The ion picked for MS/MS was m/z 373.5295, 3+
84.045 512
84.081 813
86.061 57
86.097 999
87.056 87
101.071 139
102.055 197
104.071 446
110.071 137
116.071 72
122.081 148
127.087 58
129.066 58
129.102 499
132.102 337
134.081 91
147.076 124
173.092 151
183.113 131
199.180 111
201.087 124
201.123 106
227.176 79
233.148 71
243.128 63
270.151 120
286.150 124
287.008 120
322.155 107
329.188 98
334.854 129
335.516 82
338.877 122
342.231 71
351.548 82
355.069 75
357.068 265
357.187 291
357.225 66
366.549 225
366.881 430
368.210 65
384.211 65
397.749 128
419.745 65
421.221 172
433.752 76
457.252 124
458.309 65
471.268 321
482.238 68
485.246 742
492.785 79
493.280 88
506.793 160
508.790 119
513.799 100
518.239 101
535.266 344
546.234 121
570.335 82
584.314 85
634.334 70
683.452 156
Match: REAQVNVRM[Oxidation] (very high, 99%)
Chemical formula: C44H79N17O15S
Calculated mass: 1117.5662 Da
Precursor error: +0.4 ppm
Bond coverage: 6 of 8
Protein match: Thyroid hormone receptor-associated protein 3 (THRAP3, Q9Y2W1)
Observed mass: 1117.567 Da
Residues whose order the peaks leave open: R1-E2, R8-M9
Fragment annotation: E-18 immonium 84.045, N immonium 87.056, Q immonium 101.071, E immonium 102.055, b4^2 243.128, b2 286.150, y2 322.155, b3 357.187, y3-64 357.225, y3 421.221, a4 457.252, y4-64 471.268, b4 485.246, y4-17 518.239, y4 535.266, y5-64 570.335, b5 584.314, y5 634.334

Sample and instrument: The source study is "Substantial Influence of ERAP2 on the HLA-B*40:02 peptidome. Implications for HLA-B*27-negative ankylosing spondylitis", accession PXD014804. This sample is of Homo sapiens origin. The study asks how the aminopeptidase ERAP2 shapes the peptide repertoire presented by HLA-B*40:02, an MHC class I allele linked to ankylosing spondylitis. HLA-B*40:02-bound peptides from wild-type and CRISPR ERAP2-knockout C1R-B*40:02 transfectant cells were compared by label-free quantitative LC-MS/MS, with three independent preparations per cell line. Sample details: strain: HMy2.C1R transfected with HLA-B*40:02; material: B lymphoblastoid cells; extract: HLA class I-bound peptides (W6/32 immunoaffinity, acid elution). Enzyme: none (no digestion step). The measurements used Q Exactive as the mass spectrometer and HCD for fragmentation.